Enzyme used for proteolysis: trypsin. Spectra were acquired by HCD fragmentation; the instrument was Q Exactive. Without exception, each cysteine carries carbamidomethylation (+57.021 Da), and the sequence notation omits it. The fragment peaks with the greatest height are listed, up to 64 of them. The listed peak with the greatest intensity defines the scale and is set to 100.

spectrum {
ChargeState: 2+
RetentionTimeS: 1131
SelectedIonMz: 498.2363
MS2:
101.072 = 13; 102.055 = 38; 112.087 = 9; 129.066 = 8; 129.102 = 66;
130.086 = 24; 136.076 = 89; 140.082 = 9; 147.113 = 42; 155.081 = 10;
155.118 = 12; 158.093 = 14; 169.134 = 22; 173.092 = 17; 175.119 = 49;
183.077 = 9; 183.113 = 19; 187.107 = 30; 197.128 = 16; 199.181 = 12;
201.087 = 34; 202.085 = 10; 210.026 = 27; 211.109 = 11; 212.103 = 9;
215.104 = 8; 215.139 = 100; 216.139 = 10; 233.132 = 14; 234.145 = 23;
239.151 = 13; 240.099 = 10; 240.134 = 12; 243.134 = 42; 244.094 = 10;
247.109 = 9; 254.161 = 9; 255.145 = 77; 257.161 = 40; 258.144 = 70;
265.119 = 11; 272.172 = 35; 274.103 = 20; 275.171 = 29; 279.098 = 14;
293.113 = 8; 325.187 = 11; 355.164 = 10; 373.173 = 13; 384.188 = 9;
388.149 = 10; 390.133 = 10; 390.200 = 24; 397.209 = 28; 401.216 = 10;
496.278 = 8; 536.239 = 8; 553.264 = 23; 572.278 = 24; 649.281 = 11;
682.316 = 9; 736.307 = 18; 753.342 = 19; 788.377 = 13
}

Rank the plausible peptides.
LEAEYDQK
Confidence: 0.99
Competing matches: nothing close

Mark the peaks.
y1 (147.11), y2 (275.17), y3 (390.20), y4 (553.26), y5 (682.32), y6 (753.34), b2 (243.13), y1-H2O (129.10), y1-NH3 (130.09), y2-H2O (257.16), y2-NH3 (258.14), y3-NH3 (373.17), y4-NH3 (536.24), y6-NH3 (736.31), a2 (215.14), Imm-Q (101.07), Imm-E (102.06), Imm-Y (136.08)

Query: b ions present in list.
b2.

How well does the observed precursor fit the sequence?
theoretical_mz=498.2376; error=-2.7 ppm.